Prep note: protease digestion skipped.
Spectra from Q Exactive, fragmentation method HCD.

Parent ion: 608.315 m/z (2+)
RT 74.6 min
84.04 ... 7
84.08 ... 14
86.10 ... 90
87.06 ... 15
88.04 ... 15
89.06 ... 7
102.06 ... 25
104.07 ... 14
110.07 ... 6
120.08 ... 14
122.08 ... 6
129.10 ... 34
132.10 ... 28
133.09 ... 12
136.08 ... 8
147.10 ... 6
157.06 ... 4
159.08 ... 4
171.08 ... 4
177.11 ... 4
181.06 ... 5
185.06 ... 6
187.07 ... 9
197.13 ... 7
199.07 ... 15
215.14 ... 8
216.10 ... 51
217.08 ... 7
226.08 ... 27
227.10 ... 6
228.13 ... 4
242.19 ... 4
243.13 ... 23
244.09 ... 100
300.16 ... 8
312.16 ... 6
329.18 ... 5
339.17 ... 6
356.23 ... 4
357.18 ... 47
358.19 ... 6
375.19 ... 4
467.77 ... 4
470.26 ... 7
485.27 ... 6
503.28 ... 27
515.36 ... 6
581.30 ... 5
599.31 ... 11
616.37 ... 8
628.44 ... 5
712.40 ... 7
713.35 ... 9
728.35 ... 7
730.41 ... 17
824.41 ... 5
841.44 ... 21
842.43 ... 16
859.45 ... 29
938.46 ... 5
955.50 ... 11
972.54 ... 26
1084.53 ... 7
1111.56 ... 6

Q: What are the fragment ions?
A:
y1 +L: 132.10
y3 +NE: 375.19
y4 +K: 503.28
y5 +L: 616.37
y6 +N: 730.41
y7 +E: 859.45
y8 +I: 972.54
b2 +NE: 244.09
b3 +I: 357.18
b6 +ENL: 713.35
b7 +K: 841.44
b9 +NE: 1084.53
y2-H2O: 243.13
y4-H2O: 485.27
y6-H2O: 712.40
y7-NH3: 842.43
b2-H2O: 226.08
b3-H2O: 339.17
b7-NH3: 824.41
b8-NH3: 938.46
a1: 87.06
a2: 216.10
a3: 329.18
precursor-H2O(2+): 599.31
int NL: 228.13
int LK: 242.19
int NLK: 356.23
int IENL: 470.26
imm. E-H2O: 84.04
imm. K-NH3: 84.08
imm. L/I: 86.10
imm. E: 102.06

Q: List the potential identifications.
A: NEIENLKNEL (0.99)

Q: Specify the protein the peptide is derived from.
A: Centromere-associated protein E (CENPE, Q02224), residues 1158 to 1167.